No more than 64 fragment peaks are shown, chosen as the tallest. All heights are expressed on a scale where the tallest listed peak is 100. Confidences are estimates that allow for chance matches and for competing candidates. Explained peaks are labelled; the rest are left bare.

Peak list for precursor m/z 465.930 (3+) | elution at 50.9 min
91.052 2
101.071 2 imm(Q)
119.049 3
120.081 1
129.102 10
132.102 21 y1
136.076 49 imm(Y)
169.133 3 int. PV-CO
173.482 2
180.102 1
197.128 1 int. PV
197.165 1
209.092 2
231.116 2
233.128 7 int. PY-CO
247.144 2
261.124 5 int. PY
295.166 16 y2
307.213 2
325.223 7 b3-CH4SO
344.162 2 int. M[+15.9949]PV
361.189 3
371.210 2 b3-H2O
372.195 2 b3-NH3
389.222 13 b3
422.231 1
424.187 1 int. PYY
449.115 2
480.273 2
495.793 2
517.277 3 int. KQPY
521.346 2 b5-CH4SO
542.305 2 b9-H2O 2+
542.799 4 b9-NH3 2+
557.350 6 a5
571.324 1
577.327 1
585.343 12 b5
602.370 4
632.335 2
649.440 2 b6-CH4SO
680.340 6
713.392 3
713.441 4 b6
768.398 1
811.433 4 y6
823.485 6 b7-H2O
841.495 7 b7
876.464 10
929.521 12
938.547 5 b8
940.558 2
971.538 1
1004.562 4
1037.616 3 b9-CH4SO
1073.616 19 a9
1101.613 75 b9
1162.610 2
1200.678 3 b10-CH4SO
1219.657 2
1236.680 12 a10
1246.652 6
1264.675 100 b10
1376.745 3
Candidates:
1. KIM[+15.9949]PVKQPYYL (0.99)
Modified residues: oxidation on M3 | Molecular formula: C67H106N14O16S | Theoretical neutral mass: 1394.7632 Da | Cleavages seen: 7 of 10 | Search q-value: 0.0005 | Source protein: Nonsense-mediated mRNA decay factor SMG7 (SMG7, Q92540) | Residues: 812-822 | Protein's organism: Homo sapiens | Stretches of unproven order: K1-M3, P4-V5

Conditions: The material is from Homo sapiens. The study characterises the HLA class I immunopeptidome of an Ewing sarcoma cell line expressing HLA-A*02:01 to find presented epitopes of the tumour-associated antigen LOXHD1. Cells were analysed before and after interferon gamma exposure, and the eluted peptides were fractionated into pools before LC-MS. These are peptides measured without any protease digest. Spectrometer: Orbitrap Fusion.